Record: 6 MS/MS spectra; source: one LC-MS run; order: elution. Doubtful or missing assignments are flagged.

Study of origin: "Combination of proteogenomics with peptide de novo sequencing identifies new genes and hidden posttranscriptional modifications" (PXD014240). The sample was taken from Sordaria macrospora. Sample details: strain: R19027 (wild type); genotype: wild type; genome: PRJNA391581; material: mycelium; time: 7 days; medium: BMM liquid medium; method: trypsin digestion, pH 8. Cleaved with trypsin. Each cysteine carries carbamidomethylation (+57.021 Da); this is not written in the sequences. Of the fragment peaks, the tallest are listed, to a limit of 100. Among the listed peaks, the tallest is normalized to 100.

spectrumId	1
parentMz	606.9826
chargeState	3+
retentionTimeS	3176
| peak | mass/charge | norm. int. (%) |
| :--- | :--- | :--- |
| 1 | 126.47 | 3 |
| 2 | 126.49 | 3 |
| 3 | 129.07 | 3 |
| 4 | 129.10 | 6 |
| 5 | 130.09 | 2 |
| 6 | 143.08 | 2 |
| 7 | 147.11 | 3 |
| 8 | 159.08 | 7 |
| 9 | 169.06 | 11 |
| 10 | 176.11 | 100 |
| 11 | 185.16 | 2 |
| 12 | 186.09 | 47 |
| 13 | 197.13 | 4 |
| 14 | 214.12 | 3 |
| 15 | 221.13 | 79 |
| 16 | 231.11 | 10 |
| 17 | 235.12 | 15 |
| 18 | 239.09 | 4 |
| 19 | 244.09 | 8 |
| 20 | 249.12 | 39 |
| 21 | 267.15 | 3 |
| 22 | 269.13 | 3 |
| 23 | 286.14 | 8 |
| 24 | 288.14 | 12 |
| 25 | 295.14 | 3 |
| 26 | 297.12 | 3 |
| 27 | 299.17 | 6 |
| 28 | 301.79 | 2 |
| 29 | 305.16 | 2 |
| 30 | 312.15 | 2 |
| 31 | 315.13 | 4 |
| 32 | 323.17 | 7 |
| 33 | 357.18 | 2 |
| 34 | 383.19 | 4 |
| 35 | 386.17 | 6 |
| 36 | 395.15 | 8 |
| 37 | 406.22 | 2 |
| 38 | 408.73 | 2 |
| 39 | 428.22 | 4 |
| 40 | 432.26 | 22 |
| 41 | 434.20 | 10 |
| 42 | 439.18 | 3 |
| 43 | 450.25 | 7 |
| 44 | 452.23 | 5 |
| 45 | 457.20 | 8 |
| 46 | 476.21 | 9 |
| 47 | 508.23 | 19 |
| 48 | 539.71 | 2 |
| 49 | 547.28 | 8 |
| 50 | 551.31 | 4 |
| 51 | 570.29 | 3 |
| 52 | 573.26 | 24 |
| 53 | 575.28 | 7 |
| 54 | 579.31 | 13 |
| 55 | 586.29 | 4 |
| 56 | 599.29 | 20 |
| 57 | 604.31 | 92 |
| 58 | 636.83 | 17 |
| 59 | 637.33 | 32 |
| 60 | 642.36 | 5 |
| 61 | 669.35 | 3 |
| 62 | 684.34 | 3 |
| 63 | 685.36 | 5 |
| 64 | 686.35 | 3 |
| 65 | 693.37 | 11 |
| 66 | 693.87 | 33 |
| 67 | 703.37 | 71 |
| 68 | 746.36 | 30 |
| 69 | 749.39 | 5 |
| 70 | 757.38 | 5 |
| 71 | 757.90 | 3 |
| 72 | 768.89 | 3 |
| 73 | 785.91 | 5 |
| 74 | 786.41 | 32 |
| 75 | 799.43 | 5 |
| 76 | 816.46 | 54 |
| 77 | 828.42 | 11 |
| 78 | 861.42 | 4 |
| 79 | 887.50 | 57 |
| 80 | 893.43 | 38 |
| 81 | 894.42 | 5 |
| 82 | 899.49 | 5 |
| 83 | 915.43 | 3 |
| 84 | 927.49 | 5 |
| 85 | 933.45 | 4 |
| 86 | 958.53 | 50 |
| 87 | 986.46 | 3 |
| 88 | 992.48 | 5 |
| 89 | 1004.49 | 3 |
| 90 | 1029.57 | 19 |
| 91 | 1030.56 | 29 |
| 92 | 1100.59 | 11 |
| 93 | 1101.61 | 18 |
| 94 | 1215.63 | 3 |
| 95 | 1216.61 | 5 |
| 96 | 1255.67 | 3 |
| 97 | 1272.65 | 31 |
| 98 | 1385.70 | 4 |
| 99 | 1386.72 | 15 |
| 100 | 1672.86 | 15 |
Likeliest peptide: FTGQLGN[Deamidated]AAAALVGDREK
Certainty: very strong
Modified residues: deamidation on N7; Formula: C78H127N23O27; Calculated monoisotopic mass: 1817.9272 Da; Precursor mass error: -0.7 ppm
Peak labels:
b6: 604.31
a2: 221.13
y6: 703.37
y8: 887.50
y7: 816.46
y9: 958.53
internal GQ: 186.09
b2: 249.12
b14: 1272.65
y3: 432.26
y10: 1029.57
y13(2+): 636.83
b3-H2O: 288.14
y11: 1100.59
y14(2+): 693.37
b2-H2O: 231.11
b4: 434.20
b5: 547.28
internal GN[Deamidated]A: 244.09
internal LGN[Deamidated]: 286.14
internal TG: 159.08
internal GQL: 299.17
y1-H2O: 129.10
y7-NH3: 799.43
y16(2+): 785.91
y6-H2O: 685.36
b6-H2O: 586.29
internal GN[Deamidated]AA: 315.13
b9: 861.42
y1: 147.11
b11-NH3: 986.46
internal AAA: 214.12
b13: 1215.63
y6-NH3: 686.35
b10-NH3: 915.43
internal AA: 143.08
y7(2+): 408.73
y1-NH3: 130.09
internal LGN[Deamidated]A: 357.18

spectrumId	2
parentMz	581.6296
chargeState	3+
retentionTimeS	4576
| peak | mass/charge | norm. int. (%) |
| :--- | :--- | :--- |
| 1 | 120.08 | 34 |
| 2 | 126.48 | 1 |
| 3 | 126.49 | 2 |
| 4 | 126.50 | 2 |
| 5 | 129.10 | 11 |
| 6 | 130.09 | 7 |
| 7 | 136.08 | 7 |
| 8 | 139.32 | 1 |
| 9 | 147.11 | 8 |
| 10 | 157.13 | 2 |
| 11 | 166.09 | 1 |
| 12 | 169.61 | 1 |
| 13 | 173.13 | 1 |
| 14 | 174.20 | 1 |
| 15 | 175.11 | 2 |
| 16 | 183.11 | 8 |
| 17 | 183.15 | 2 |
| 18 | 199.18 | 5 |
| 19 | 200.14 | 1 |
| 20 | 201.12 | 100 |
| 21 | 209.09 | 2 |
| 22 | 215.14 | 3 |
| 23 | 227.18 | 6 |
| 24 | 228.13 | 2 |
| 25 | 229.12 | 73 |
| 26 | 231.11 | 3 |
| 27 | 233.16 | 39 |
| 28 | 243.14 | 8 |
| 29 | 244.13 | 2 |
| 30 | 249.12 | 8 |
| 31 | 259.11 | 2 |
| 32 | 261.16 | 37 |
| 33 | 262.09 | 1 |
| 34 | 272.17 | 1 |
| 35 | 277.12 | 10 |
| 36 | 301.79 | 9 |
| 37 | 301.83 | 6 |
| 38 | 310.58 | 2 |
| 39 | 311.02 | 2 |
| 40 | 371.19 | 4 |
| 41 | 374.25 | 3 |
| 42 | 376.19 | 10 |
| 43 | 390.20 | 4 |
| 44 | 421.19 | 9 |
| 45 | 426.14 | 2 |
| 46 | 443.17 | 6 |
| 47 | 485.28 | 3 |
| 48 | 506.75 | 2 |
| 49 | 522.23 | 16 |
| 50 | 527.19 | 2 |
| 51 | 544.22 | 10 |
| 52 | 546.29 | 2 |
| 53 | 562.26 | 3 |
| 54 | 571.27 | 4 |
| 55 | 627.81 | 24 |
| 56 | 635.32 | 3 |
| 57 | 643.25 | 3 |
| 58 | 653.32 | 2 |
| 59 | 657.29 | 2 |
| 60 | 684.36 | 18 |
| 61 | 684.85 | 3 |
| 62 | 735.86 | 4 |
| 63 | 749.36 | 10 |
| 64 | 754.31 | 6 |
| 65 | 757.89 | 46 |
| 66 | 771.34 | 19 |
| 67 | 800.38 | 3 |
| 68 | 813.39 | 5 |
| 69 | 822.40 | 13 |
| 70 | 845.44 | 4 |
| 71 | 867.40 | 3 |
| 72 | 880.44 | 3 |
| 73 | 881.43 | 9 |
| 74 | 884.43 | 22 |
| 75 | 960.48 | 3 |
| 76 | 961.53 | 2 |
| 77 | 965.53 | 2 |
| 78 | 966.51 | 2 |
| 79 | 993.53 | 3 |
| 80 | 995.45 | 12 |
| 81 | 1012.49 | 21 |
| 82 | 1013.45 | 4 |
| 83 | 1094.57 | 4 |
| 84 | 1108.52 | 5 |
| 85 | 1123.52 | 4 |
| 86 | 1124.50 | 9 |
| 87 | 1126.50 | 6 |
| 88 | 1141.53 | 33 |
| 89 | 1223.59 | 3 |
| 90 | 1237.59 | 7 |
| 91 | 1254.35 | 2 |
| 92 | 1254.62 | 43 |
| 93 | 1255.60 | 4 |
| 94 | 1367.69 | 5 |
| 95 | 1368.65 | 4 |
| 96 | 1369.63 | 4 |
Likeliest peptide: no peptide assigned

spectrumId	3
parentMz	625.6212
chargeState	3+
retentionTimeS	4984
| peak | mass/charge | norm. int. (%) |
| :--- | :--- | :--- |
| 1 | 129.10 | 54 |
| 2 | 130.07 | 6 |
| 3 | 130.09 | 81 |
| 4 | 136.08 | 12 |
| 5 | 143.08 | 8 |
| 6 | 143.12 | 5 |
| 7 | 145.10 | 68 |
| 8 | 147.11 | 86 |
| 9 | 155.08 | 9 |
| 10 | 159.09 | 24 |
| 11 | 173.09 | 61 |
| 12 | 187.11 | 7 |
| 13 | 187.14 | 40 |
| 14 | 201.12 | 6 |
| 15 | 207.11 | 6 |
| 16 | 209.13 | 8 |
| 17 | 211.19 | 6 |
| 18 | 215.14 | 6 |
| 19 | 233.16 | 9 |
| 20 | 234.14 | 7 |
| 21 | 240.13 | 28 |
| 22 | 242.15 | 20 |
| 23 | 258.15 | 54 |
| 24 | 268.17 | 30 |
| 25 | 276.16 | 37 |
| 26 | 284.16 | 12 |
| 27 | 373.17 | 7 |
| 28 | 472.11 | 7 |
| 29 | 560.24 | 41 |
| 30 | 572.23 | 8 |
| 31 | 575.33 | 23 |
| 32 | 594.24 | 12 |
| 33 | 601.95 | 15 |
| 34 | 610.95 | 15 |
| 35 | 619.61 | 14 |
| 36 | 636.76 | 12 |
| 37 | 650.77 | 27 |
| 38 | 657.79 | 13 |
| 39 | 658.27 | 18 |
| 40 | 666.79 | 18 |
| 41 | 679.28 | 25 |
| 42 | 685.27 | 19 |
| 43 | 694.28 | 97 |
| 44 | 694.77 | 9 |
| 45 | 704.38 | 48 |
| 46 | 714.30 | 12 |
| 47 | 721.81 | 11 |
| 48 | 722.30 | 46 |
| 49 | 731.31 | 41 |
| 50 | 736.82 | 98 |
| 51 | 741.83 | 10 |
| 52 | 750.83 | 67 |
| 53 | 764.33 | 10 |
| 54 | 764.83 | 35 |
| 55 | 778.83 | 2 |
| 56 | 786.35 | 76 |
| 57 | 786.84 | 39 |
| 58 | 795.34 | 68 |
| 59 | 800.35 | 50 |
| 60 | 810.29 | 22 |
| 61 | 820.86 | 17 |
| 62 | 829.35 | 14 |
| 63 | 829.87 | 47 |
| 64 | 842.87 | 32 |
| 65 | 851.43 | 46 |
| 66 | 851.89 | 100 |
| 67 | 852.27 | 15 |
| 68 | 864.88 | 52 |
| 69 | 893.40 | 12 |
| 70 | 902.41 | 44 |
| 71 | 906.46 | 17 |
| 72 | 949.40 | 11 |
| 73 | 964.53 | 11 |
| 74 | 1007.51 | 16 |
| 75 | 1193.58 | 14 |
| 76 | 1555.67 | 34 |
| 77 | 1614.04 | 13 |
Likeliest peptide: ATIQETWTAMESLVEK with a calcium ion in place of two protons (+37.947 Da); the site is not settled
Certainty: strong
Peak labels:
y14(2+): 851.89
y1: 147.11
y1-NH3: 130.09
y13-H2O(2+): 786.35
a2: 145.10
y13(2+): 795.34
b2: 173.09
y2-H2O: 258.15
y6: 704.38
y12-H2O(2+): 722.30
y15(2+): 902.41
y12(2+): 731.31
internal TI-CO: 187.14
y13-NH3(2+): 786.84
y2: 276.16
b3-H2O: 268.17
immonium W: 159.09
y5: 575.33
internal IQ: 242.15
y8: 906.46
y9: 1007.51
y15(3+): 601.95
precursor-H2O(3+): 619.61
y10: 1193.58
y15-H2O(2+): 893.40
b2-H2O: 155.08
internal SL: 201.12
internal TI: 215.14
y2-NH3(2+): 130.07

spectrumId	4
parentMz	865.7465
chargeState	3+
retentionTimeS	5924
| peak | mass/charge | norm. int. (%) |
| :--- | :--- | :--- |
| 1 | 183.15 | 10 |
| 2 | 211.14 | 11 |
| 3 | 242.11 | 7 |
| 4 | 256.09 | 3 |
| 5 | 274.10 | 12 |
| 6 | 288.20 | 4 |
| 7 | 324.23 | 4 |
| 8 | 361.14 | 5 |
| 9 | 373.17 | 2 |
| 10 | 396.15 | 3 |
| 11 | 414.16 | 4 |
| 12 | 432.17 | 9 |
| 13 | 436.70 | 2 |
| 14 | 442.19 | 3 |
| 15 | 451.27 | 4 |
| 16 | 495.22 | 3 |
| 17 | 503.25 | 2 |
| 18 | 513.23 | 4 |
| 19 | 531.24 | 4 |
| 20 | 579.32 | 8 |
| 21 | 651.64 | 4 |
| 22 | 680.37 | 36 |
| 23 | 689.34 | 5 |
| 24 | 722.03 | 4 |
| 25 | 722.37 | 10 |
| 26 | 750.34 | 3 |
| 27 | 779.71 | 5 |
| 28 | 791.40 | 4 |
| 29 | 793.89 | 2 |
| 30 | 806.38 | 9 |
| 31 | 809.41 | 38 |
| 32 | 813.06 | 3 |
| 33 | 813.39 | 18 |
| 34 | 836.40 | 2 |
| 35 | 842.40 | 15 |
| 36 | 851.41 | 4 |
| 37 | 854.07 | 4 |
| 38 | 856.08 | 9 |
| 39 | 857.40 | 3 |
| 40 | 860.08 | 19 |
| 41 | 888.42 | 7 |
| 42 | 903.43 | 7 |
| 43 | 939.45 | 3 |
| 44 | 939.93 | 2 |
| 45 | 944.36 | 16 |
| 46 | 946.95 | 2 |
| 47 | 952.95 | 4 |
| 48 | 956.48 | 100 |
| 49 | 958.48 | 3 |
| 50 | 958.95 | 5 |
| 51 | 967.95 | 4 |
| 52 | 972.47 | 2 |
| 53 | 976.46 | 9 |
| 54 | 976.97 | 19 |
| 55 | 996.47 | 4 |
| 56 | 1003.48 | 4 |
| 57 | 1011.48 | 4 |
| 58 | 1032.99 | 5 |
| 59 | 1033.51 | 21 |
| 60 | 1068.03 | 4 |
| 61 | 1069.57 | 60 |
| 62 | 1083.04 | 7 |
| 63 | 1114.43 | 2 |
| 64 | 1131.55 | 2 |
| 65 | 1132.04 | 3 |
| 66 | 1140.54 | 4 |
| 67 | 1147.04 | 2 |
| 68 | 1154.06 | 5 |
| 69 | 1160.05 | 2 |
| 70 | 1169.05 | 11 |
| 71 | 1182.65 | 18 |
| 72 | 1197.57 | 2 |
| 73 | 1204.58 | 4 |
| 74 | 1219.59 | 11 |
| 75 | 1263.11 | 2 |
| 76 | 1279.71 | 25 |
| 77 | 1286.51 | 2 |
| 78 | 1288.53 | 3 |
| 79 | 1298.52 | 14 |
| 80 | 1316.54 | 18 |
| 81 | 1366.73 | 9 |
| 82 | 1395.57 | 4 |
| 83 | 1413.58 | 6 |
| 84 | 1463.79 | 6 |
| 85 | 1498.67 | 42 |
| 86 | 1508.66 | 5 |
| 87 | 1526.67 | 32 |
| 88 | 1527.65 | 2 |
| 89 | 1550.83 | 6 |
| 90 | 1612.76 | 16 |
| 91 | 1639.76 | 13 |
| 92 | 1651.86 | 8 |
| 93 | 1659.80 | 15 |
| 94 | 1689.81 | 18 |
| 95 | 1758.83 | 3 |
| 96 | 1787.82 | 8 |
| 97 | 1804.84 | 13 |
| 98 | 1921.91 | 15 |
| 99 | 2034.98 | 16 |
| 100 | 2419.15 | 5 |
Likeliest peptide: ASTGDVLFDTSPSPLIFETQYLR with a calcium ion in place of two protons (+37.947 Da) (unlocalised)
Certainty: strong
Peak labels:
y7: 956.48
y8: 1069.57
a15: 1498.67
y6: 809.41
y5: 680.37
b15: 1526.67
y10: 1279.71
precursor-NH3(3+): 860.08
y16(2+)+i: 976.97
b13: 1316.54
y9: 1182.65
b9: 944.36
b13-H2O: 1298.52
y15: 1804.84
b16: 1639.76
internal TGD: 274.10
internal PL: 211.14
y16(2+): 976.46
b5: 432.17
y11: 1366.73
y14: 1651.86
y4: 579.32
y15-NH3: 1787.82
b3-H2O: 242.11
b14: 1413.58
y12: 1463.79
y13: 1550.83
internal STGD: 361.14
y17(2+): 1032.99
y21-H2O: 2419.15
b15-H2O: 1508.66
b6-H2O: 513.23
b8: 791.40
y3: 451.27
b14-H2O: 1395.57
b5-H2O: 414.16
b6: 531.24
internal PLI: 324.23
y2: 288.20
y16-NH3(2+): 967.95
a13: 1288.53
y21(3+): 813.06
internal TGD-H2O: 256.09
y7-NH3: 939.45
internal TGDV: 373.17
a6: 503.25
b11-H2O: 1114.43
y20-NH3(2+): 1160.05

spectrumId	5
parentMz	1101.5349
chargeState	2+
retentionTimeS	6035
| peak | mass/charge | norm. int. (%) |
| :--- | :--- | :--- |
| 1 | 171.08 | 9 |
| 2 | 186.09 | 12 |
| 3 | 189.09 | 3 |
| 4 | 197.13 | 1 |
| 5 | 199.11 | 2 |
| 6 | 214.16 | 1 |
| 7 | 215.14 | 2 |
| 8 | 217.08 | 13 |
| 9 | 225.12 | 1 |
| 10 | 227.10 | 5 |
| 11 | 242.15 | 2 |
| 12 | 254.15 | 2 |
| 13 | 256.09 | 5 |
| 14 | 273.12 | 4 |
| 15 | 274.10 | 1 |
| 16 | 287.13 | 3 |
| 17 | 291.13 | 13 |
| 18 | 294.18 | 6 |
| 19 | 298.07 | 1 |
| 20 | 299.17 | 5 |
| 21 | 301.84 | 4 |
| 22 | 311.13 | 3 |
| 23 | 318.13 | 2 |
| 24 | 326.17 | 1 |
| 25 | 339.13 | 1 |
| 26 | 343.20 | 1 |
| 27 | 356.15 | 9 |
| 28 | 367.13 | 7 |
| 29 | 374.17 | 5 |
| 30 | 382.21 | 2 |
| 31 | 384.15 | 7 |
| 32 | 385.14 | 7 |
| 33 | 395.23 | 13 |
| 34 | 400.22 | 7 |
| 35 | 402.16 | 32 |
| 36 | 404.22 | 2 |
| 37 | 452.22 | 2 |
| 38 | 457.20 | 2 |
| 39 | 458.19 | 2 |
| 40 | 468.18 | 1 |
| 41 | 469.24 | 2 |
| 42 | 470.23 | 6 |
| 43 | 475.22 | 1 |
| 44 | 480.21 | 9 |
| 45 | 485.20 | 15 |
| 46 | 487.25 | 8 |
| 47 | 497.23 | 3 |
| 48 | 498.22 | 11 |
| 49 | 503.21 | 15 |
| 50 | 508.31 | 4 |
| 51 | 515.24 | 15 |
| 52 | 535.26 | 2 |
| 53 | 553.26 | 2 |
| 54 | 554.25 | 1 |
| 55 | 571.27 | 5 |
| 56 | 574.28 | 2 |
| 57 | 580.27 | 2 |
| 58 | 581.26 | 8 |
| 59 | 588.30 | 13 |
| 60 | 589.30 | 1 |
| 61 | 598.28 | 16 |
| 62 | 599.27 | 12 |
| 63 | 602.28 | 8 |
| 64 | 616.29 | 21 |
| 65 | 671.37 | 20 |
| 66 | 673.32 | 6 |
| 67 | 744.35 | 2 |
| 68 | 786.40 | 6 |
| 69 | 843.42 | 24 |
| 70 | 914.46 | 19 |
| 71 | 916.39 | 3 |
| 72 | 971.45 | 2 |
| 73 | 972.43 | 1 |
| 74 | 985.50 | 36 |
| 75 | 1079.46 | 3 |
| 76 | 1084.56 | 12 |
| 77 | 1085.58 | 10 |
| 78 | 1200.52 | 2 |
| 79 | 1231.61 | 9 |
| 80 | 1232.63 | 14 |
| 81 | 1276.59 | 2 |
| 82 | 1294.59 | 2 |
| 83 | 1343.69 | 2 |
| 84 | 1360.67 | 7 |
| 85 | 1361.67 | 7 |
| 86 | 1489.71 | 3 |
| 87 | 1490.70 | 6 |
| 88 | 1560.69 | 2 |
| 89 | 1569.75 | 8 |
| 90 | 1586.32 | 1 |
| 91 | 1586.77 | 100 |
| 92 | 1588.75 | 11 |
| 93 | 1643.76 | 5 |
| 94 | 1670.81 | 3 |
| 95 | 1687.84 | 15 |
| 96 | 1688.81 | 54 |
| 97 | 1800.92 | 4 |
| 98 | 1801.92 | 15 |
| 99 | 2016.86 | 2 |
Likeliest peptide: N[Deamidated]TGQITPEEFVAAGDYLTFK
Certainty: strong
Modified residues: deamidation on N1; Formula: C100H148N22O34; Calculated monoisotopic mass: 2201.0528 Da; Precursor mass error: +1.1 ppm
Peak labels:
y14: 1586.77
y9: 985.50
b4: 402.16
y7: 843.42
b6: 616.29
y5: 671.37
y8: 914.46
b6-H2O: 598.28
internal PEEF: 503.21
b5: 515.24
b2: 217.08
y3: 395.23
internal GQ: 186.09
b6-NH3: 599.27
y10: 1084.56
b5-NH3: 498.22
internal PEE: 356.15
y14-NH3: 1569.75
internal PEEFV: 602.28
a5: 487.25
b4-H2O: 384.15
y12+i: 1361.67
b4-NH3: 385.14
y12: 1360.67
internal TGQI: 400.22
y2: 294.18
y6: 786.40
internal PEEFVA: 673.32
b3-H2O: 256.09
internal PE: 227.10
internal GQI: 299.17
a4: 374.17
y16: 1800.92
y4: 508.31
a2: 189.09
y15-NH3: 1670.81
y13: 1489.71
b5-H2O: 497.23
internal TGQ: 287.13
internal IT: 215.14
internal QI: 242.15
internal TP: 199.11
b3: 274.10
internal QIT: 343.20
internal IT-H2O: 197.13
internal QI-CO: 214.16

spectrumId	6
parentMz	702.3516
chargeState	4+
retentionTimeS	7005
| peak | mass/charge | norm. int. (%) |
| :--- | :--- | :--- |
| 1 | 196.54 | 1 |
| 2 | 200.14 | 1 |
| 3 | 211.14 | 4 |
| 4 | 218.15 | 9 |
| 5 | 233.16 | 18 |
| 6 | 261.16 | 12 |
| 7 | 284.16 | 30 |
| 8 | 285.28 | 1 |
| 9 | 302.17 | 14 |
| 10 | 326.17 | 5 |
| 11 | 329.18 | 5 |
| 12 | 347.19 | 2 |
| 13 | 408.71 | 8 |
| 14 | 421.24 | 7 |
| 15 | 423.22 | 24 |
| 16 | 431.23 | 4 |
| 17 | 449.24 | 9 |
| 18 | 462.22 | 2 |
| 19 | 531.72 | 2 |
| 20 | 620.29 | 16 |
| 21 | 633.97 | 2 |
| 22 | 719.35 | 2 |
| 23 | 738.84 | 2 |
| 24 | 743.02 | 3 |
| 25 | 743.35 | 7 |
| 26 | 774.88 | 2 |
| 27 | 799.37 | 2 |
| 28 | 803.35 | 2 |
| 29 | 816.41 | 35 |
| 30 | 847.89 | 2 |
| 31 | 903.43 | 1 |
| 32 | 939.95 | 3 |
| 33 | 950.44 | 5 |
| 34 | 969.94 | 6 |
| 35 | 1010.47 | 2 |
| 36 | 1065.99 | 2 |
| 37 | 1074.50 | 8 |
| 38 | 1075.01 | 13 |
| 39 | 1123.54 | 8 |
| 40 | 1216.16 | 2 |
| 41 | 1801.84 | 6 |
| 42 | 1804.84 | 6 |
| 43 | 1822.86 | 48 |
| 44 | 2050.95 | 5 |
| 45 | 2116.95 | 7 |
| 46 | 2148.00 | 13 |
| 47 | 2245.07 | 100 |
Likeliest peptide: STLFIPPIDPESVIWSGLPVSADEAK with a calcium ion in place of two protons (+37.947 Da); the site is not settled
Certainty: weak
Peak labels:
y21: 2245.07
y17: 1822.86
y8: 816.41
b3-H2O: 284.16
internal PPID: 423.22
internal LF-CO: 233.16
y6: 620.29
b3: 302.17
y20: 2148.00
internal LF: 261.16
y2: 218.15
b4: 449.24
y20(2+): 1074.50
y8(2+): 408.71
a4: 421.24
y17-H2O: 1804.84
y19: 2050.95
y3-H2O: 329.18
internal PID: 326.17
internal IP: 211.14
b4-H2O: 431.23
y7: 719.35
y20-NH3(2+): 1065.99
y8-NH3: 799.37
y3: 347.19
y4: 462.22
y17-NH3(2+): 903.43